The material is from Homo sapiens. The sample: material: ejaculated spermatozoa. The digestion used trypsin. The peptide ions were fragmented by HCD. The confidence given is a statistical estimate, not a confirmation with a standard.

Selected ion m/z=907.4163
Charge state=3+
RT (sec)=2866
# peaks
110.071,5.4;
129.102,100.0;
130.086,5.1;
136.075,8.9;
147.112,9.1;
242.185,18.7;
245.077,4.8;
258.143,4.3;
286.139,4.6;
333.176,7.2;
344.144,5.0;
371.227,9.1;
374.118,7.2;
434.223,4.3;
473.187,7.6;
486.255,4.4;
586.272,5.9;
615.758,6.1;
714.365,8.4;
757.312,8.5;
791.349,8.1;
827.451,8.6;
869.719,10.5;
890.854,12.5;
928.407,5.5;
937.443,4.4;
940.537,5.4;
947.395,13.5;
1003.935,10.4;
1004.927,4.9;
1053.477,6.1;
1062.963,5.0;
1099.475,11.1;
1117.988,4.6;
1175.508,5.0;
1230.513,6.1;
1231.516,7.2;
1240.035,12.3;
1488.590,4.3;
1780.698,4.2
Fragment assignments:
* 110.07 = imm H
* 129.10 = y1-H2O
* 130.09 = y1-NH3
* 136.08 = imm Y
* 147.11 = y1
* 242.19 = b2
* 245.08 = int(ED)
* 258.14 = y2-H2O
* 333.18 = y3
* 344.14 = int(DEV)
* 371.23 = b3
* 374.12 = int(EDE)
* 434.22 = y4
* 473.19 = int(EDEV)
* 486.26 = b4
* 615.76 = y11++
* 714.37 = b6
* 791.35 = y7
* 827.45 = b7
* 869.72 = y22+++
* 890.85 = y15++
* 928.41 = y8
* 940.54 = b8
* 947.40 = y16++
* 1003.94 = y17++
* 1053.48 = y18++
* 1099.48 = y10
* 1117.99 = y19++
* 1175.51 = y20++
* 1230.51 = y11
* 1231.52 = y21-NH3++
* 1240.04 = y21++
* 1488.59 = y13
* 1780.70 = y15
Interpretation: LKEDEVILYEEEMGNHNENTGEK, 99%
Elemental formula: C114H178N30O45S | Monoisotopic mass: 2719.2283 Da | Precursor error: -0.5 ppm | Bond coverage: 16 of 22 | Protein match: Polyamine-modulated factor 1-binding protein 1 (PMFBP1, Q8TBY8) | Location: 134-156 | Species: Homo sapiens | Precursor neutral mass: 2719.227 Da | Order not shown by the fragments: Y9-E10, G14-N15, N17-N19, G21-E22